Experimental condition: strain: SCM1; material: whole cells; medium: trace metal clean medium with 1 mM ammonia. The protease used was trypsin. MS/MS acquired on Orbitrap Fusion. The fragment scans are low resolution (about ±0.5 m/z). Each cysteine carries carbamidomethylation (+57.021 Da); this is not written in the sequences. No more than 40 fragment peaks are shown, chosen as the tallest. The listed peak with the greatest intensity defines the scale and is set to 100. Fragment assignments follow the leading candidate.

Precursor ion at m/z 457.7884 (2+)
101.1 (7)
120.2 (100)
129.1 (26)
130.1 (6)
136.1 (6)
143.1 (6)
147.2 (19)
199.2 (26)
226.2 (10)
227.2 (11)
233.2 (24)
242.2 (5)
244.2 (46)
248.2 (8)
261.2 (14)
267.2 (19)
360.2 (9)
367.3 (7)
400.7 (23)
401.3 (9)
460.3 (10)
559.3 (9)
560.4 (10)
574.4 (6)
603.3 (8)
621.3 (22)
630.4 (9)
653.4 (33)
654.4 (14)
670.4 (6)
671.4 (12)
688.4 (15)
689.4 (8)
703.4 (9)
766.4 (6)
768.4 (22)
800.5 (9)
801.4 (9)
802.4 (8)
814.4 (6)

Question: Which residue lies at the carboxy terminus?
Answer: K, lysine.

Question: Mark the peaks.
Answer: 129.1 y1-H2O | 147.2 y1 | 199.2 a2 | 227.2 b2 | 244.2 y2-NH3 | 261.2 y2 | 360.2 y3 | 401.3 y7²⁺ | 560.4 y5 | 670.4 y6-H2O | 671.4 y6-NH3 | 688.4 y6 | 689.4 y6 isotope | 768.4 b7 | 801.4 y7

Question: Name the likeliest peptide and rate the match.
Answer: LLQTVVNK (confidence 99%)

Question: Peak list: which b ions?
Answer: b2 and b7.

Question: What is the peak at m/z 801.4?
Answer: For m/z 801.4, the assignment is y7: the last 7 residues (LQTVVNK), charge 1+.